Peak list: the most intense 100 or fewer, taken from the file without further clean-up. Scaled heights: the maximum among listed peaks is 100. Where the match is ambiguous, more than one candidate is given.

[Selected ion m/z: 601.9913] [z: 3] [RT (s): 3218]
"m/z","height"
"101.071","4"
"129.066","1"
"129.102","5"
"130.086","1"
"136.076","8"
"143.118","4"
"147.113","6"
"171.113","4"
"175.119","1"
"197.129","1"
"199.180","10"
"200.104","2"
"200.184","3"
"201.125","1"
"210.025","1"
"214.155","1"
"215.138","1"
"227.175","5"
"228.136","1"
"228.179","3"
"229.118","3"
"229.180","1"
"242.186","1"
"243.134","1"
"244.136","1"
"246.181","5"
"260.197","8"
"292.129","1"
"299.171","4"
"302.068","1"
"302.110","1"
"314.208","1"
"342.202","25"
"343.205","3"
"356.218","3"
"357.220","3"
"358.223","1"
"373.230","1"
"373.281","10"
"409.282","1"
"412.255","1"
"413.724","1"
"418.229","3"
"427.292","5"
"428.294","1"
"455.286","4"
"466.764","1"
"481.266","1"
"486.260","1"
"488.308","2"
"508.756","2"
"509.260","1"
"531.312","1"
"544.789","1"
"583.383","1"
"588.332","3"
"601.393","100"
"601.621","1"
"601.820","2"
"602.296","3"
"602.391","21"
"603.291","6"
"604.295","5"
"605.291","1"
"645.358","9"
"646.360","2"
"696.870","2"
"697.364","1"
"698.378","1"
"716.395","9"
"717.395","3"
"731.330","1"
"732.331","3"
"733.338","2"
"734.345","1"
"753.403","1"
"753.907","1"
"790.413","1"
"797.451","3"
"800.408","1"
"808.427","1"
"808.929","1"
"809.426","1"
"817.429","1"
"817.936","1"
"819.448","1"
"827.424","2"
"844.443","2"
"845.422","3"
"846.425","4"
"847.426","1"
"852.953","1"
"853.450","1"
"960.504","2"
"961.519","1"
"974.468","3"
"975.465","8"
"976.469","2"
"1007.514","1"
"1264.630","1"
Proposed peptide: VAQLKQEYQAGGLGDVK
Match probability: 0.99
Mods: none
Formula: C79H130N22O26
Theoretical neutral mass: 1802.9527 Da
Precursor error: -0.3 ppm
Matched intensity: 25%
Protein's organism: Liquorilactobacillus hordei
Fragment assignments:
  101.071 Q immonium
  129.102 y1-H2O
  130.086 y1-NH3
  136.076 Y immonium
  143.118 a2
  147.113 y1
  171.113 b2
  228.136 int. GGL
  246.181 y2
  299.171 b3
  412.255 b4
  413.724 y9-H2O++
  418.229 y4
  531.312 y5
  544.789 b9++
  588.332 y6
  645.358 y7
  646.360 y7 13C
  698.378 y8-H2O
  716.395 y8
  717.395 y8 13C
  753.403 y14++
  753.907 y14++ 13C
  797.451 b7
  808.427 y15-H2O++
  808.929 y15-H2O++ 13C
  809.426 y15-H2O++ 13C2
  817.429 y15++
  817.936 y15++ 13C
  827.424 y9-NH3
  844.443 y9
  852.953 y16++
  853.450 y16++ 13C
  960.504 b8
  1007.514 y10
  1264.630 y12

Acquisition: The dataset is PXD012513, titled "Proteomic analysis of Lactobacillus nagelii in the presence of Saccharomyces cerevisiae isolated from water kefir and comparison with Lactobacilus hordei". Sample details: organism: Liquorilactobacillus hordei; strain: TMW 1.1822; material: whole culture cells; treatment: none (single culture); time: 10 hour; medium: water kefir medium. The enzyme used for digestion was trypsin. Instrument: Q Exactive HF (fragmentation by HCD).